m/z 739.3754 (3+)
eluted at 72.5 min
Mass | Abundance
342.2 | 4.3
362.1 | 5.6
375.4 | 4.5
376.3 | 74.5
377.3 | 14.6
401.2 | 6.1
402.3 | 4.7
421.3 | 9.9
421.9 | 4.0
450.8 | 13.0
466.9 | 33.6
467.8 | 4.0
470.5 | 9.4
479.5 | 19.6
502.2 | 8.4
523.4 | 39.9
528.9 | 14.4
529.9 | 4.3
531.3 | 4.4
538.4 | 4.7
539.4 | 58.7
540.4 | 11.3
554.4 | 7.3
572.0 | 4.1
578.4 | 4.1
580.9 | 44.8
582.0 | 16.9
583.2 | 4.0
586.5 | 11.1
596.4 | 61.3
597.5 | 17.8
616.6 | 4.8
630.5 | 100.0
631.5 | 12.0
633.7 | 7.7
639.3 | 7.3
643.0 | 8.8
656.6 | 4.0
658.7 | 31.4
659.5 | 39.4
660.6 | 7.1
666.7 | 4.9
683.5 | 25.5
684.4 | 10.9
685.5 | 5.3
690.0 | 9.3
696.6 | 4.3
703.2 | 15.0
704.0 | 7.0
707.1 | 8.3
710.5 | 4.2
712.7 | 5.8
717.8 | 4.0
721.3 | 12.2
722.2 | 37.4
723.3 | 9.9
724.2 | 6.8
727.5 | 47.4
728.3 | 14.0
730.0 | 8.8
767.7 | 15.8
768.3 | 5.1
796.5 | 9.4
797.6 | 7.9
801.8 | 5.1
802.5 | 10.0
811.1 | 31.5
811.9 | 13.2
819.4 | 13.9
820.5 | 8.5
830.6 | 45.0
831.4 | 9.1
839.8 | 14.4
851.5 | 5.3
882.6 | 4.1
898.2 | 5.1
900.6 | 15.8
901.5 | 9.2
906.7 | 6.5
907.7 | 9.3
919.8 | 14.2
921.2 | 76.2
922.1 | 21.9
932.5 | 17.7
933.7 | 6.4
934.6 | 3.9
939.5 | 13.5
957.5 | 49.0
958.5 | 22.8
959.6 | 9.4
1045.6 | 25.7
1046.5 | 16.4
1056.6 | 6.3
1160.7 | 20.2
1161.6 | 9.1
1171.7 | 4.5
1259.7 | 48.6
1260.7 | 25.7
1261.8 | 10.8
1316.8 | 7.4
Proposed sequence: [TMT6plex]-ATEGAC[Carbamidomethyl]ILDVGC[Carbamidomethyl]GSGYK[TMT6plex] [99%]
Modified residues: a TMT 6/10/11-plex tag on the N-terminus, carbamidomethylation on C6, carbamidomethylation on C12 and a TMT 6/10/11-plex tag on K17
Theoretical neutral mass: 2215.1019 Da
Source protein: Methylase involved in ubiquinone/menaquinone biosynthesis-like (Synpcc7942_0046, Q31S91)
Organism: Synechococcus elongatus
Precursor neutral mass: 2215.104 Da
Residues the ladder does not order: A1-E3, G4-C6, C12-G13
Matched peaks: y4++ 342.2, y1+ 376.3, y1+ isotope 377.3, y6++ 450.8, y7++ 479.5, b8++ 523.4, y8++ 528.9, b3+ 531.3, y2+ 539.4, y2+ isotope 540.4, y3-H2O+ 578.4, b9++ 580.9, y9++ 586.5, y3+ 596.4, y3+ isotope 597.5, b10++ 630.5, y10++ 643.0, b11++ 658.7, y4+ 683.5, y4+ isotope 684.4, b12-H2O++ 730.0, b13++ 767.7, b14++ 811.1, b6+ 819.4, b6+ isotope 820.5, b15-H2O++ 830.6, b15++ 839.8, y6-H2O+ 882.6, y6+ 900.6, y6+ isotope 901.5, b16++ 921.2, b7+ 932.5, y7-H2O+ 939.5, y7+ 957.5, b8+ 1045.6, b8+ isotope 1046.5, y8+ 1056.6, b9+ 1160.7, b9+ isotope 1161.6, y9+ 1171.7, b10+ 1259.7, b10+ isotope 1260.7, b11+ 1316.8

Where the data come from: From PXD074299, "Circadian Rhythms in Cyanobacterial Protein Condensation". Organism of origin: Synechococcus elongatus PCC 7942 = FACHB-805. Experimental condition: strain: PCC 7942; time: dawn; extract: soluble supernatant fraction. Protein cleavage by trypsin. Spectra were recorded on Orbitrap Fusion Lumos using CID fragmentation. Low-resolution MS/MS; allow 0.5 m/z on fragment masses.